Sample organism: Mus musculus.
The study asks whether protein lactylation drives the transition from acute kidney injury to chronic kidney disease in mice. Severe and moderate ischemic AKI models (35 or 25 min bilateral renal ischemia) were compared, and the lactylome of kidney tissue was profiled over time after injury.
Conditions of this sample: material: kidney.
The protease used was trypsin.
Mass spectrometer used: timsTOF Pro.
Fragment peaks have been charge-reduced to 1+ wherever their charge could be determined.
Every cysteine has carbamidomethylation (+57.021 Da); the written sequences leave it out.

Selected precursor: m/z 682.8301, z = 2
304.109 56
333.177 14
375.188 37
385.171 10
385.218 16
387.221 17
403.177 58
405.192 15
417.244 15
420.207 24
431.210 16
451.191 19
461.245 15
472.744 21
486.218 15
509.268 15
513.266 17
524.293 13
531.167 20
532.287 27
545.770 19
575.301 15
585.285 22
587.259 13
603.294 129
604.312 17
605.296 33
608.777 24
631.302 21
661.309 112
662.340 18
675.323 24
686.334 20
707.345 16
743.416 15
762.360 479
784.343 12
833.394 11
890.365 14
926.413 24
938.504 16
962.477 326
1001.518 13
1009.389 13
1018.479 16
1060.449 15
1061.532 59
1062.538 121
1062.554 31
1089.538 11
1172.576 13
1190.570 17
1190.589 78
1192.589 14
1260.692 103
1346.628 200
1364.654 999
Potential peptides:
1. SSEVK(+72.02)TEDELR (confidence 0.90)
Calculated monoisotopic mass: 1363.6467 Da; Error: -0.8 ppm; Matched intensity: 71%; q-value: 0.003; From protein: Methylglutaconyl-CoA hydratase, mitochondrial (Auh, Q9JLZ3); Location: 43-53; Organism: Mus musculus; Measured neutral mass: 1363.646 Da
Assignments:
  1364.654 p
  762.360 y6
  962.477 y7
  603.294 b5
  661.309 y5
  1190.589 y9
  1061.532 y8
  403.177 b4
  304.109 b3
  375.188 a4
  585.285 b5-18
  472.744 y7-18^2+
  686.334 b6-18
  431.210 internal K(+72.02)TE
  417.244 y3
  575.301 a5
  1060.449 b9-17
  587.259 b10-17^2+
  1172.576 y9-18
  833.394 b7
  385.171 b4-18